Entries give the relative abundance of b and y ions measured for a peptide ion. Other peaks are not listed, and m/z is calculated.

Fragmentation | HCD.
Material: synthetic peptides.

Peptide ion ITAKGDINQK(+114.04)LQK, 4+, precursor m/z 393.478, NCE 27
147.113 999 y1+
215.139 310 b2+
275.171 490 y2+
315.700 80 y4++
379.730 150 y5++
388.255 999 y3+
436.751 80 y6++
471.256 110 b9++
475.600 90 b12+++
486.607 290 y12+++
550.807 80 y8++
579.317 120 y9++
586.320 869 b6+
592.325 140 b10++
630.393 589 y4+
643.365 260 y10++
678.883 100 y11++
699.404 210 b7+
758.452 270 y5+
813.446 100 b8+
872.495 120 y6+
941.505 80 b9+

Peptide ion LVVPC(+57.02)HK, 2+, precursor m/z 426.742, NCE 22
147.113 30 y1+
213.160 839 b2+
271.131 50 y4++
284.172 50 y2+
312.228 140 b3+
320.665 330 y5++
370.200 40 y6++
444.202 40 y3+
541.255 999 y4+
640.324 819 y5+
739.392 80 y6+

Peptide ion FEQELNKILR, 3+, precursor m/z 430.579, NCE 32
175.119 607 y1+
265.195 38 y4++
277.118 253 b2+
288.203 734 y2+
322.216 126 y5++
378.758 164 y6++
401.287 898 y3+
405.177 89 b3+
443.279 190 y7++
507.309 190 y8++
529.382 544 y4+
534.219 51 b4+
571.830 240 y9++
643.425 999 y5+
756.509 809 y6+
885.552 619 y7+

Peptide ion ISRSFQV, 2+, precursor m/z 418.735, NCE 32
118.086 535 y1+
201.123 125 b2+
246.145 54 y2+
296.166 54 b5++
357.224 196 b3+
360.195 36 b6++
444.257 303 b4+
591.325 981 b5+
636.346 178 y5+
719.383 839 b6+
723.378 999 y6+

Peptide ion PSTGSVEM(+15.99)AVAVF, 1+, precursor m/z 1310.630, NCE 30
430.193 355 b5+
529.262 411 b6+
658.304 688 b7+
805.340 444 b8+
876.377 999 b9+
975.445 855 b10+
1046.482 755 b11+
1145.551 788 b12+